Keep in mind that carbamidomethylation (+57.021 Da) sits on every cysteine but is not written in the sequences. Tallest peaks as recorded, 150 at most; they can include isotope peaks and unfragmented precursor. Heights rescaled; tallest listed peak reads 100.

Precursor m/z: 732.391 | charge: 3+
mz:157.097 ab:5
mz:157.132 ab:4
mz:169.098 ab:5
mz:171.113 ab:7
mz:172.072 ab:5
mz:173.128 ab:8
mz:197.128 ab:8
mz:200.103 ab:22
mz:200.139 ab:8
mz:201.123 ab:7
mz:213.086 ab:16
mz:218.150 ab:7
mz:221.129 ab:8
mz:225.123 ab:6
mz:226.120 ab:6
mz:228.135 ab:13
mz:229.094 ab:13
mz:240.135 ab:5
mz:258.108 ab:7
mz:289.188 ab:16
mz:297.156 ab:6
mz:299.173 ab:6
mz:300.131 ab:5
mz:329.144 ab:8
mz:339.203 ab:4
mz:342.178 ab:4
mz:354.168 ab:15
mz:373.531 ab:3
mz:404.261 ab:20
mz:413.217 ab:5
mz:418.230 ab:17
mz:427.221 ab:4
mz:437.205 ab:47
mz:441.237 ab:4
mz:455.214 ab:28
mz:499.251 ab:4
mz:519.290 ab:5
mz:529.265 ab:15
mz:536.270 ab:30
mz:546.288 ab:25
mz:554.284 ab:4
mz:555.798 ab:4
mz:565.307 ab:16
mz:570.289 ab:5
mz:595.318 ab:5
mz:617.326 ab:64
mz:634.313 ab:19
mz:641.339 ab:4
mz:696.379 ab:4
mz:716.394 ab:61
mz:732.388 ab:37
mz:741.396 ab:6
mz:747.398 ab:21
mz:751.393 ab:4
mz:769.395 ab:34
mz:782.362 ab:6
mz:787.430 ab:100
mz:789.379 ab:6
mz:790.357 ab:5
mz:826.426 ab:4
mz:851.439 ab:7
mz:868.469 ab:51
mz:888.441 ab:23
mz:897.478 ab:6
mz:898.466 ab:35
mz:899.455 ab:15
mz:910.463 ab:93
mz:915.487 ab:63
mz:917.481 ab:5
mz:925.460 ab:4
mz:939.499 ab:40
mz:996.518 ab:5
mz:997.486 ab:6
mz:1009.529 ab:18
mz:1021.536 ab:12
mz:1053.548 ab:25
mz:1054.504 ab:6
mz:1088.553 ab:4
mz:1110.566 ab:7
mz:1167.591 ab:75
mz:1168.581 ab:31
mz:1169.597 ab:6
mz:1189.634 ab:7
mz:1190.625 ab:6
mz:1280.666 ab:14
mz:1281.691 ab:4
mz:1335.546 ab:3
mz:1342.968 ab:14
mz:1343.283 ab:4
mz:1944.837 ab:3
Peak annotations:
y2 +AK 218.150
y3 +A 289.188
y4 +E 418.230
y5 +Q 546.288
y6 +A 617.326
y7 +V 716.394
y8 +A 787.430
y9 +Q 915.487
b2 +LG 171.113
b3 +G 228.135
b6 +TVH 565.307
b8 +GF 769.395
b9 +V 868.469
b10 +A 939.499
b11 +G 996.518
b12 +G 1053.548
b13 +N 1167.591
b14 +I 1280.666
y2-NH3 201.123
y5-NH3 529.265
y9-H2O 897.478
y9-NH3 898.466
b8-H2O 751.393
a3 200.139
precursor 3+ 732.388
internal-GN 172.072
internal-QA 200.103
internal-GGN 229.094
internal-QE 258.108
internal-QAV 299.173
internal-AGGN 300.131
internal-AQE 329.144
internal-GGNI 342.178
internal-GNIQ 413.217
Possible peptides:
1. LGGTVHGFVAGGNIQAVAQEAAK (prob. 0.99)
Modifications: none; Formula: C96H155N29O30; Calculated mass: 2194.1495 Da; Bond coverage: 17 of 22; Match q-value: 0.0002; Neutral mass: 2194.151 Da; Residues whose order the peaks leave open: L1-G2, T4-H6, G7-F8, A22-K23

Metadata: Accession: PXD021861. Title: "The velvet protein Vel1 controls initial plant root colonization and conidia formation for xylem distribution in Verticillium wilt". Sample source (organism): Verticillium dahliae JR2. The sample: strain: JR2; material: mycelium; medium: potato dextrose medium; time: 72 h growth; extract: GFP-Trap affinity pull-down. Digested with trypsin. Source instrument: Q Exactive HF. Processing: isotope clusters collapsed and converted to charge 1; other peaks left as measured.